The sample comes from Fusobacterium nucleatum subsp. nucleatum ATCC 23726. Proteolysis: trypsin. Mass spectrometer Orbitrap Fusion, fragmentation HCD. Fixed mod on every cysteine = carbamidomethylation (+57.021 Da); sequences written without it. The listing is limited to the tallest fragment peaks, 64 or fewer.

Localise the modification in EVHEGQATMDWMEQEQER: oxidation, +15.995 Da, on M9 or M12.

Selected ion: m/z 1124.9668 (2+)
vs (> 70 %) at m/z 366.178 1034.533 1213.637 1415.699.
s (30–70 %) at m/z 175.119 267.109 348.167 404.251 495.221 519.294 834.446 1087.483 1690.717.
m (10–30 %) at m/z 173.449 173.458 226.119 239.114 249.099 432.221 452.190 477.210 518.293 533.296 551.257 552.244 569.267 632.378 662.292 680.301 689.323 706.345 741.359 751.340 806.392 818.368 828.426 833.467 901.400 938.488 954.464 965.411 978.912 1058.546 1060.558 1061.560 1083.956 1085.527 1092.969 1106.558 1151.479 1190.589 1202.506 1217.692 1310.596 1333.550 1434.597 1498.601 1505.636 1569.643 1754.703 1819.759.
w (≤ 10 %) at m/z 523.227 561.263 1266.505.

The evidence from y7 at 965.411, y8 at 1151.479 and y9 at 1266.505 fits M12 and not M9. The peptide is EVHEGQATMDWM(+15.99)EQEQER, with the modification on M12.

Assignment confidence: firm
Ions assigned:
| m/z | ion |
|---|---|
| 175.12 | y1 |
| 348.17 | b3-H2O |
| 366.18 | b3 |
| 432.22 | y3 |
| 452.19 | int HEGQ |
| 477.21 | b4-H2O |
| 495.22 | b4 |
| 552.24 | b5 |
| 561.26 | y4 |
| 662.29 | b6-H2O |
| 680.30 | b6 |
| 689.32 | y5 |
| 751.34 | b7 |
| 818.37 | y6 |
| 901.40 | y7-CH4SO |
| 965.41 | y7 |
| 1087.48 | y8-CH4SO |
| 1092.97 | prec-CH4SO++ |
| 1151.48 | y8 |
| 1202.51 | y9-CH4SO |
| 1266.51 | y9 |
| 1333.55 | y10-CH4SO |
| 1434.60 | y11-CH4SO |
| 1498.60 | y11 |
| 1505.64 | y12-CH4SO |
| 1569.64 | y12 |
| 1690.72 | y14-CH4SO |
| 1754.70 | y14 |
| 1819.76 | y15-CH4SO |